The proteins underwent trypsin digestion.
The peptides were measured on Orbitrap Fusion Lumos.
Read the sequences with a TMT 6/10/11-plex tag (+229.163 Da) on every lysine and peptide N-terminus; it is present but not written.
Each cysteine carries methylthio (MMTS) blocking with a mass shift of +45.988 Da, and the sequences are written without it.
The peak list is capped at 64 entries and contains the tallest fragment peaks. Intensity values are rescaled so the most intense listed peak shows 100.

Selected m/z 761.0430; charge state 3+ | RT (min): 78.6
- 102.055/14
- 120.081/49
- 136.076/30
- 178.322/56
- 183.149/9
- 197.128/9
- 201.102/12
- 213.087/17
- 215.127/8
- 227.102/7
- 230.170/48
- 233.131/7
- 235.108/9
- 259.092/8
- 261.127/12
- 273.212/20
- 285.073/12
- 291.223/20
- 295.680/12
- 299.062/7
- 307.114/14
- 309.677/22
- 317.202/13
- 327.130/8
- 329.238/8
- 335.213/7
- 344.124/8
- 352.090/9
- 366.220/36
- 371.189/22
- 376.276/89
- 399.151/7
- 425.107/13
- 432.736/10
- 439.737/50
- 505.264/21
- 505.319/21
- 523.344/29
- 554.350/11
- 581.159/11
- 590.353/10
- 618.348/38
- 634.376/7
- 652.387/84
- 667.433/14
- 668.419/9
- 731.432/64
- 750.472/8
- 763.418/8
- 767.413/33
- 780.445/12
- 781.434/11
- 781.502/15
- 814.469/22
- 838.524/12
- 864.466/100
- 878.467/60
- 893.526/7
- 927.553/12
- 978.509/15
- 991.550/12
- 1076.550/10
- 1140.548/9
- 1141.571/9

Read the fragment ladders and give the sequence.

The precursor, m/z 761.0430 with charge state 3+, has neutral mass 2280.107 Da.

From a start of water plus a proton (19.018), the y ions read from the C-terminal end:
y1 376.276: +357.258 = K(+229.16)
y2 505.319: +129.043 = E
y3 652.387: +147.068 = F
y4 767.413: +115.026 = D
y5 864.466: +97.053 = P
y6 978.509: +114.043 = N
y7 1141.571: +163.062 = Y
End of the y ladder to MH+: 1139.54 = an unassigned stretch

Take a proton (1.007) as the start and read the b series from the N-terminus:
b2 505.264: +504.257 = a gap that could be M(+15.99) + Q, after taking off the terminal +229.16
b3 618.348: +113.084 = L/I
b4 731.432: +113.084 = L/I
b5 878.467: +147.035 = M(+15.99)
b6 991.550: +113.083 = L/I
b7 1140.548: +148.998 = C(+45.99)

These singly charged ions give only part of the sequence: {504.257}LLM[+15.9949]LCYNPDFEK. Read L as L or I.

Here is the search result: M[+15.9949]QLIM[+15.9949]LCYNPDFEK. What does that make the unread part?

504.257 = [+229.1629]-M[+15.9949]Q (calculated 504.257)
Total: 2280.107 Da calculated, 2280.107 Da from the precursor.

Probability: 99%
Assigned peaks: 102.055 is imm(E) | 120.081 is imm(F) | 136.076 is imm(Y) | 213.087 is int(PD) | 230.170 is whole tag | 233.131 is int(IM[+15.9949]-CO) | 261.127 is int(IM[+15.9949]) | 327.130 is int(NPD) | 376.276 is y1 | 432.736 is y5^2+ | 505.264 is b2 | 505.319 is y2 | 554.350 is b3-CH4SO | 590.353 is a3 | 618.348 is b3 | 634.376 is y3-H2O | 652.387 is y3 | 667.433 is b4-CH4SO | 731.432 is b4 | 767.413 is y4 | 814.469 is b5-CH4SO | 864.466 is y5 | 878.467 is b5 | 927.553 is b6-CH4SO | 978.509 is y6 | 991.550 is b6 | 1076.550 is b7-CH4SO | 1140.548 is b7 | 1141.571 is y7